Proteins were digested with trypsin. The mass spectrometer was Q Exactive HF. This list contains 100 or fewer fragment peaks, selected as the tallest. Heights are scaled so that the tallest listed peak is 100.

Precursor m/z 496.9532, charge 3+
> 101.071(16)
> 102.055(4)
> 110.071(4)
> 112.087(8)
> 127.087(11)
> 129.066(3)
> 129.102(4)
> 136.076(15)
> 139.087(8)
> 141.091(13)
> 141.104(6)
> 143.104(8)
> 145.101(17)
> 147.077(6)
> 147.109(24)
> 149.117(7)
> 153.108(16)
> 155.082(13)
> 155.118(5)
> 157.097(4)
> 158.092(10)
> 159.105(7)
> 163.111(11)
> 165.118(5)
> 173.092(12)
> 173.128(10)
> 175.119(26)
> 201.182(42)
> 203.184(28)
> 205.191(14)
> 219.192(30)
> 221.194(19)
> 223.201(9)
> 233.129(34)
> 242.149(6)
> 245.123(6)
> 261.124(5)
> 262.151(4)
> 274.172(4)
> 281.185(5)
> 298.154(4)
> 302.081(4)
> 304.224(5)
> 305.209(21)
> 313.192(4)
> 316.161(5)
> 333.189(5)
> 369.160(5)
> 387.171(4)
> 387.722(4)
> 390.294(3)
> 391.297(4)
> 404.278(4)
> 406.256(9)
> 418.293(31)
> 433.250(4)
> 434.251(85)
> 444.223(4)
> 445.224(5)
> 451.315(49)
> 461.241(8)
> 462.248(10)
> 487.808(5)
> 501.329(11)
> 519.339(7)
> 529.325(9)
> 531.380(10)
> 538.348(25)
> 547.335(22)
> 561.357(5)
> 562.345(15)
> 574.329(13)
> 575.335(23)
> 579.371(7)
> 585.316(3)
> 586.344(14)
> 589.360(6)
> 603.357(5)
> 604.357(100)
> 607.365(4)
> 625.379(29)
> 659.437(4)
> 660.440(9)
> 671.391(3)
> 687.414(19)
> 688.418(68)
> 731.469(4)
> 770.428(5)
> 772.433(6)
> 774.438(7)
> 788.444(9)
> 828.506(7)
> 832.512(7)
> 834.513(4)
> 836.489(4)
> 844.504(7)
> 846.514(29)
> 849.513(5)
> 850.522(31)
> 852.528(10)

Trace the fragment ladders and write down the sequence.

For the precursor at m/z 496.9532 in charge state 3+, the neutral mass is 1487.838 Da.

y-ion series, C-terminus onward, starting at 19.018 (water plus a proton):
y1 451.315: +432.297 = K(+304.21)
y2 538.348: +87.033 = S
y3 625.379: +87.031 = S
y4 788.444: +163.065 = Y
The last y ion falls 700.40 short of MH+, which corresponds to a gap that this step does not resolve

b series (read from the N-terminus; start 1.007, a proton):
b1 434.251: +433.244 = E with the terminal +304.21
b2 547.335: +113.084 = L/I
b3 604.357: +57.022 = G

From b 604.357, y 788.444 and the neutral mass: 97.05 = P

Match = (itraq8)-ELGPYSSK(itraq8), mass (calc.) = 1487.845 Da. Telling L from I takes more than these masses.

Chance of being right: 99%
Ions assigned:
b3 604.357
b1 434.251
y1 451.315
y3 625.379
y2 538.348
b2 547.335
intact tag 305.209
imm(Y) 136.076
b3-H2O 586.344
y4 788.444
b2-H2O 529.325
a1 406.256
a2 519.339
y4-H2O 770.428
y3++ 313.192
imm(E) 102.055
y3-H2O 607.365